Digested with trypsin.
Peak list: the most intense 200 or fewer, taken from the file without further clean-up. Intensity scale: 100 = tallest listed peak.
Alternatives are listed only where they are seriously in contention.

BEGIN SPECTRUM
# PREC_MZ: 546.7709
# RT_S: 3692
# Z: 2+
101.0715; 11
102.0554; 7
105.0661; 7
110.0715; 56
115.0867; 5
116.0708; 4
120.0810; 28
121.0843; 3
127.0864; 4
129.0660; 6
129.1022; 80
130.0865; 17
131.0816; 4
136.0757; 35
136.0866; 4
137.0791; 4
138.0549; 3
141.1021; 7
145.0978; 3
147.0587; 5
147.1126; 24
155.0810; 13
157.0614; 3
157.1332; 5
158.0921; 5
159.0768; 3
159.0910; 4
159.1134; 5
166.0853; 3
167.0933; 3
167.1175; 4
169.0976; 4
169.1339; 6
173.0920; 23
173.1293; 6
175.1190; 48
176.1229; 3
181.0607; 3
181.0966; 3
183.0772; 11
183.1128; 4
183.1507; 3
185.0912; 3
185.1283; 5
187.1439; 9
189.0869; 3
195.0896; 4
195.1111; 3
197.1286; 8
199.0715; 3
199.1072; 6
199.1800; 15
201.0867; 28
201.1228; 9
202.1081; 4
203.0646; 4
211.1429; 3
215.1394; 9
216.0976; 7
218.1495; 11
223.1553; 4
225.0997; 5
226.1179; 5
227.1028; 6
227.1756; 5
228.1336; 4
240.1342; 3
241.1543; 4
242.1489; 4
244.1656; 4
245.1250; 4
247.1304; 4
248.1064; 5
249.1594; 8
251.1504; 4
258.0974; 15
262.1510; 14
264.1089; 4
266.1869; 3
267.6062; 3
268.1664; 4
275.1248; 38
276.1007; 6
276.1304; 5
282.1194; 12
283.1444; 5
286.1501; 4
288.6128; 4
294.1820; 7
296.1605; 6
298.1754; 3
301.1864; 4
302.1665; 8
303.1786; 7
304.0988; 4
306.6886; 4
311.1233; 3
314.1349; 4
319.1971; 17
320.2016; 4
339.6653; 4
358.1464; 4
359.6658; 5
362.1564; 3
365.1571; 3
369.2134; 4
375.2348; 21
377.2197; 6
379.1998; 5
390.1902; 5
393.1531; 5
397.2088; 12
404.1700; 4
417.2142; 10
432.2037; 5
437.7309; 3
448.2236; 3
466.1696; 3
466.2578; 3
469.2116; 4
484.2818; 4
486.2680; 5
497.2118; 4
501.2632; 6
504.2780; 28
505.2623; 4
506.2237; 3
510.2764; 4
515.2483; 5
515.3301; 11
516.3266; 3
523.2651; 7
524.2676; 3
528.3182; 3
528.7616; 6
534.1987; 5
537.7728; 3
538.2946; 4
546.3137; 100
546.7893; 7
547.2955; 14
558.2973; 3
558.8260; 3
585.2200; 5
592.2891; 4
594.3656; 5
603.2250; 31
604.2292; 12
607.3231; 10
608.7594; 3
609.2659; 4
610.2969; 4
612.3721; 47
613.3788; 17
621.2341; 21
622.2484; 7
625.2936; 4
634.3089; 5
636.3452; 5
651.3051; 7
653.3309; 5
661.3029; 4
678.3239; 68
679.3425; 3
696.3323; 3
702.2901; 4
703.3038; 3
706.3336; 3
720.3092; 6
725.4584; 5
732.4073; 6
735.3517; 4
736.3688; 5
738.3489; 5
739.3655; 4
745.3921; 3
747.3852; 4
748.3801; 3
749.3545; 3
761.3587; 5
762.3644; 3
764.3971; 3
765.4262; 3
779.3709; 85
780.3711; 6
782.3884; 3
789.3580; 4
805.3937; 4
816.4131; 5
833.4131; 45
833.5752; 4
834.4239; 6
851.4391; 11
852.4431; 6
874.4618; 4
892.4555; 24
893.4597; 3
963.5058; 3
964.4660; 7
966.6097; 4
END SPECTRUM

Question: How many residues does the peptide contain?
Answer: Number of residues: 9.

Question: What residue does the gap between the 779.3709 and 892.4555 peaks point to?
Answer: Between the peaks lies a gap of 113.0846, matching leucine or isoleucine (L/I), for which the residue mass is 113.0841.

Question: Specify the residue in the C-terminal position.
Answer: Arginine (R)

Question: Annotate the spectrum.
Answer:
175.1190 y1
262.1510 y2
375.2348 y3
504.2780 y4
678.3239 y5
339.6653 y5++
779.3709 y6
390.1902 y6++
892.4555 y7
201.0867 b2
158.0921 y1-NH3
245.1250 y2-NH3
486.2680 y4-H2O
661.3029 y5-NH3
761.3587 y6-H2O
437.7309 y7-H2O++
183.0772 b2-H2O
296.1605 b3-H2O
397.2088 b4-H2O
102.0554 a1
173.0920 a2
176.1229 y1 M+1
762.3644 y6-H2O M+1
780.3711 y6 M+1
893.4597 y7 M+1

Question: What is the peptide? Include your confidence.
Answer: EALTC(pam)ELSR, probability 90%

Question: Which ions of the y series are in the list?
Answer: y1, y2, y3, y4, y5, y6 and y7.

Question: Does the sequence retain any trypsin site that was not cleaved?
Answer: Zero.